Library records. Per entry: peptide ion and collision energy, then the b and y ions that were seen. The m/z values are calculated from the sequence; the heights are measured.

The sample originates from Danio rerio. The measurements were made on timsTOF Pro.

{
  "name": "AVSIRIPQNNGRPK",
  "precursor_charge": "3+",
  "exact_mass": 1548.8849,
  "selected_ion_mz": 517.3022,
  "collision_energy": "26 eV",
  "msms": [[244.166, 7, "y2+"], [258.145, 7, "b3+"], [320.711, 9, "b6++"], [343.191, 9, "y6++"], [400.267, 4, "y3+"], [455.746, 11, "y8++"], [457.288, 10, "y4+"], [490.288, 7, "b9++"], [512.288, 7, "y9++"], [527.330, 2, "b5+"], [547.309, 7, "b10++"], [571.331, 11, "y5+"], [590.339, 7, "y10++"], [640.414, 5, "b6+"], [646.881, 7, "y11++"], [653.871, 7, "b12++"], [685.374, 17, "y6+"], [690.397, 100, "y12++"], [739.931, 5, "y13++"], [813.433, 7, "y7+"], [865.525, 4, "b8+"], [910.485, 8, "y8+"]]
}

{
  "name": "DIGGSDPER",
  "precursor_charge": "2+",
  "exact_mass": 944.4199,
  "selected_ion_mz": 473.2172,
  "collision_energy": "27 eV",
  "msms": [[401.214, 97, "y3+"], [516.241, 43, "y4+"], [603.273, 53, "y5+"], [642.273, 34, "b7+"], [660.295, 100, "y6+"], [717.316, 60, "y7+"]]
}

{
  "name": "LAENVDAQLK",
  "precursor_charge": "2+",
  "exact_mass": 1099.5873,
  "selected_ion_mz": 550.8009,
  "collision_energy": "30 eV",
  "msms": [[185.128, 17, "b2+"], [260.197, 46, "y2+"], [314.171, 17, "b3+"], [388.255, 16, "y3+"], [428.214, 32, "b4+"], [459.293, 100, "y4+"], [527.282, 33, "b5+"], [574.320, 77, "y5+"], [642.309, 13, "b6+"], [673.388, 57, "y6+"], [713.346, 7, "b7+"], [787.431, 90, "y7+"], [841.405, 15, "b8+"], [916.473, 63, "y8+"], [987.511, 11, "y9+"]]
}

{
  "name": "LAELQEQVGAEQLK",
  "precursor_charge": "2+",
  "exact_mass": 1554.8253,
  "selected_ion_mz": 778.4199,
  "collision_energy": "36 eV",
  "msms": [[185.128, 49, "b2+"], [260.197, 18, "y2+"], [314.171, 71, "b3+"], [388.255, 21, "y3+"], [427.255, 50, "b4+"], [517.298, 37, "y4+"], [555.314, 31, "b5+"], [588.335, 41, "y5+"], [645.357, 100, "y6+"], [684.356, 11, "b6+"], [744.425, 39, "y7+"], [812.415, 38, "b7+"], [872.484, 40, "y8+"], [911.483, 8, "b8+"], [968.505, 9, "b9+"], [1001.526, 26, "y9+"], [1039.542, 26, "b10+"], [1129.585, 9, "y10+"], [1168.584, 17, "b11+"], [1242.669, 17, "y11+"]]
}

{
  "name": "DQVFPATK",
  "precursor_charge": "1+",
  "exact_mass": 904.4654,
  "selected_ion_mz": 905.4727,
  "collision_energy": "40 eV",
  "msms": [[244.093, 18, "b2+"], [343.161, 78, "b3+"], [416.250, 90, "y4+"], [563.319, 82, "y5+"], [587.282, 100, "b5+"], [658.320, 15, "b6+"], [662.387, 82, "y6+"], [759.367, 32, "b7+"], [790.446, 97, "y7+"]]
}

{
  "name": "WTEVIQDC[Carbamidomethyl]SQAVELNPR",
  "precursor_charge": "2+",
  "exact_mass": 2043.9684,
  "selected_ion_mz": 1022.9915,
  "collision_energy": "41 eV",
  "msms": [[272.172, 24, "y2+"], [288.134, 59, "b2+"], [386.215, 21, "y3+"], [417.177, 9, "b3+"], [499.299, 43, "y4+"], [516.245, 76, "b4+"], [628.341, 100, "y5+"], [629.329, 75, "b5+"], [727.410, 26, "y6+"], [757.388, 12, "b6+"], [798.447, 51, "y7+"], [872.415, 12, "b7+"], [926.505, 27, "y8+"], [1013.537, 74, "y9+"], [1032.446, 23, "b8+"], [1173.568, 13, "y10+"], [1288.595, 22, "y11+"], [1318.573, 21, "b11+"], [1416.654, 13, "y12+"], [1417.642, 11, "b12+"], [1529.738, 11, "y13+"]]
}

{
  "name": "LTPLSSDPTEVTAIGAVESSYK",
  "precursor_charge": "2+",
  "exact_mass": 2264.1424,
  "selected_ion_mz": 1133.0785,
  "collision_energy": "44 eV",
  "msms": [[425.276, 100, "b4+"], [484.240, 66, "y4+"], [599.340, 44, "b6+"], [613.283, 56, "y5+"], [712.351, 52, "y6+"], [714.367, 64, "b7+"], [783.388, 68, "y7+"], [811.420, 40, "b8+"], [840.410, 78, "y8+"], [912.467, 76, "b9+"], [953.494, 44, "y9+"], [1041.510, 42, "b10+"], [1125.579, 80, "y11+"], [1224.647, 18, "y12+"], [1551.790, 46, "y15+"]]
}

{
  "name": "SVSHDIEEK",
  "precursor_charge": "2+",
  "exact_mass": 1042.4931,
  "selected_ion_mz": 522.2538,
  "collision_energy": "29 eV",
  "msms": [[274.140, 67, "b3+"], [276.155, 57, "y2+"], [405.198, 56, "y3+"], [411.199, 40, "b4+"], [518.282, 41, "y4+"], [526.226, 45, "b5+"], [633.309, 100, "y5+"], [639.310, 100, "b6+"], [768.352, 32, "b7+"], [770.368, 34, "y6+"], [857.400, 78, "y7+"], [897.395, 58, "b8+"]]
}

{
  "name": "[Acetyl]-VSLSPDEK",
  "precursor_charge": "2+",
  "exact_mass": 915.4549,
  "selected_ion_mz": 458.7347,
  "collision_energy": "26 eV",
  "msms": [[276.155, 24, "y2+"], [391.182, 20, "y3+"], [429.234, 7, "b4+"], [488.235, 30, "y4+"], [526.287, 100, "b5+"], [641.314, 53, "b6+"], [688.351, 8, "y6+"], [770.357, 10, "b7+"]]
}

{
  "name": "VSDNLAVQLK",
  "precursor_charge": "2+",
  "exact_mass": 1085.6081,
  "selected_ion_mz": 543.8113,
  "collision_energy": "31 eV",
  "msms": [[260.197, 25, "y2+"], [302.135, 38, "b3+"], [388.255, 48, "y3+"], [416.178, 8, "b4+"], [487.324, 49, "y4+"], [529.262, 45, "b5+"], [558.361, 100, "y5+"], [600.299, 26, "b6+"], [671.445, 46, "y6+"], [699.367, 13, "b7+"], [785.488, 44, "y7+"], [900.515, 21, "y8+"], [987.547, 34, "y9+"]]
}

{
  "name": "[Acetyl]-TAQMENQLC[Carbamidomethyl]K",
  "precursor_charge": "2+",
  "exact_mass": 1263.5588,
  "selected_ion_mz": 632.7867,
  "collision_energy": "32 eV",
  "msms": [[307.143, 100, "y2+"], [343.161, 23, "b3+"], [420.228, 58, "y3+"], [474.202, 14, "b4+"], [548.286, 21, "y4+"], [603.244, 24, "b5+"], [662.329, 34, "y5+"], [791.372, 26, "y6+"], [845.346, 25, "b7+"], [922.412, 19, "y7+"], [958.430, 5, "b8+"], [1050.471, 9, "y8+"], [1121.508, 4, "y9+"]]
}

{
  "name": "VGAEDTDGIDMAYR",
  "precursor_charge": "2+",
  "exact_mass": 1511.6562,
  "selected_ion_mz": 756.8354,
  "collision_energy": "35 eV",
  "msms": [[228.134, 16, "b3+"], [338.182, 55, "y2+"], [357.177, 67, "b4+"], [409.219, 58, "y3+"], [472.204, 30, "b5+"], [540.260, 13, "y4+"], [573.251, 100, "b6+"], [655.287, 87, "y5+"], [688.278, 64, "b7+"], [745.300, 29, "b8+"], [768.371, 14, "y6+"], [825.392, 95, "y7+"], [858.384, 26, "b9+"], [940.419, 59, "y8+"], [973.411, 53, "b10+"], [1041.467, 83, "y9+"], [1104.451, 28, "b11+"], [1156.494, 46, "y10+"], [1285.536, 58, "y11+"], [1356.574, 51, "y12+"], [1413.595, 16, "y13+"]]
}